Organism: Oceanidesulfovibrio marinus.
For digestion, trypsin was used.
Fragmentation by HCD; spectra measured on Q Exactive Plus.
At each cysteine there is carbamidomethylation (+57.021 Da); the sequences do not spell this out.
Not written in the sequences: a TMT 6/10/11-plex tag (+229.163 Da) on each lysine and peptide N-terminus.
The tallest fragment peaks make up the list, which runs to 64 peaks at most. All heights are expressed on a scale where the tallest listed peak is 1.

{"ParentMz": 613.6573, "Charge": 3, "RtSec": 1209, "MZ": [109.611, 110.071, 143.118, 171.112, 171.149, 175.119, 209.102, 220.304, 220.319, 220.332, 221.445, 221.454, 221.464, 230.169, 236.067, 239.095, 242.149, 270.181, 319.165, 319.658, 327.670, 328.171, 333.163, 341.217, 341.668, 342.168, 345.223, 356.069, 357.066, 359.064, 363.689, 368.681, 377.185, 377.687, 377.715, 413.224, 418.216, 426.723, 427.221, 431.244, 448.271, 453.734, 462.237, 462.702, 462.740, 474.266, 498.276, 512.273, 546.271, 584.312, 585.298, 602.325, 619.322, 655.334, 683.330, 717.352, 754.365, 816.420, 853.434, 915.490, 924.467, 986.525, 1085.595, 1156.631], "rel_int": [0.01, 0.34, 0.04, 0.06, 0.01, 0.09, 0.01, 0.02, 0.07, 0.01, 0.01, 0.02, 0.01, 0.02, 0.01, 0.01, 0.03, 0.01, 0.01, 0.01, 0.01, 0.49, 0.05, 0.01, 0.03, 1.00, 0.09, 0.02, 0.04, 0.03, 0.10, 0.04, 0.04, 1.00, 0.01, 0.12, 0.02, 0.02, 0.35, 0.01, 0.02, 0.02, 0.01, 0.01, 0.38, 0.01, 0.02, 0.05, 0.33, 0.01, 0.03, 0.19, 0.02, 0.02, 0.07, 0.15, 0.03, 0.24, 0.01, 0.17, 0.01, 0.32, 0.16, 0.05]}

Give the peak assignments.
175.12 -> y1 +R, 345.22 -> y3 +GI, 474.27 -> y4 +E, 602.33 -> y5 +Q, 717.35 -> y6 +D, 816.42 -> y7 +V, 915.49 -> y8 +V, 986.53 -> y9 +A, 1085.60 -> y10 +V, 1156.63 -> y11 +A, 431.24 -> b2 +SN, 546.27 -> b3 +D, 683.33 -> b4 +H, 342.17 -> b4²⁺, 754.37 -> b5 +A, 377.69 -> b5²⁺, 853.43 -> b6 +V, 427.22 -> b6²⁺, 924.47 -> b7 +A, 462.74 -> b7²⁺, 512.27 -> b8²⁺ +V, 619.32 -> b10²⁺ +VD, 584.31 -> y5-H2O, 585.30 -> y5-NH3, 333.16 -> b4-H2O²⁺, 368.68 -> b5-H2O²⁺, 418.22 -> b6-H2O²⁺, 453.73 -> b7-H2O²⁺, 655.33 -> a4, 143.12 -> int(AV-CO), 171.11 -> int(AV), 209.10 -> int(HA), 242.15 -> int(AVA), 270.18 -> int(VAV), 341.22 -> int(AVAV), 110.07 -> Imm-H, 230.17 -> intact tag

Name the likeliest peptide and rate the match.
1. SNDHAVAVVDQEGIR (secure, 99%)